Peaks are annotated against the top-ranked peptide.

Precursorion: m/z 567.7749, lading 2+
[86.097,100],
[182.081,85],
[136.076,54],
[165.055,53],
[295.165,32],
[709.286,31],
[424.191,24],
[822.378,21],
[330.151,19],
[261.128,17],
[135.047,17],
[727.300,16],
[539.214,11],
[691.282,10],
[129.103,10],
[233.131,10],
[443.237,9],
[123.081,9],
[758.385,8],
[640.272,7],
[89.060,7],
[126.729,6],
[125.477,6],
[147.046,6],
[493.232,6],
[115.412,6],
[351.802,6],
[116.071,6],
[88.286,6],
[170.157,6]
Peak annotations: 86.097: imm(L/I); 136.076: imm(Y); 182.081: y1; 233.131: a2; 261.128: b2; 295.165: y2; 424.191: b3; 493.232: int(LYDT); 539.214: b4; 640.272: b5; 709.286: b6-H2O; 727.300: b6; 822.378: b7-H2O
Possible identities:
- M[+15.9949]LYDTSILY 0.99
Modifications: oxidation on M1
Formula: C52H79N9O17S
Calculated mass: 1133.5315 Da
Share of listed intensity explained: 68%
Bond coverage: 7 of 8
Protein: Exosome complex component RRP4 (EXOSC2, Q13868)
Residues: 250-258
Order taken from the database: M1-L2

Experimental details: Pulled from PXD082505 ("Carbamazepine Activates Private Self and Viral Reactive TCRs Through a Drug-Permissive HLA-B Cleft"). The sample comes from Homo sapiens. Sample details: strain: 721.221 B-lymphoblastoid cell line (monoallelic HLA); material: cells; genotype: HLA-B*15:02; treatment: no drug; extract: HLA class I-bound peptides (W6/32 immunoprecipitation, acid elution). A protease was not used on the sample before the peptides were measured. Fragmentation: HCD; instrument: Orbitrap Fusion.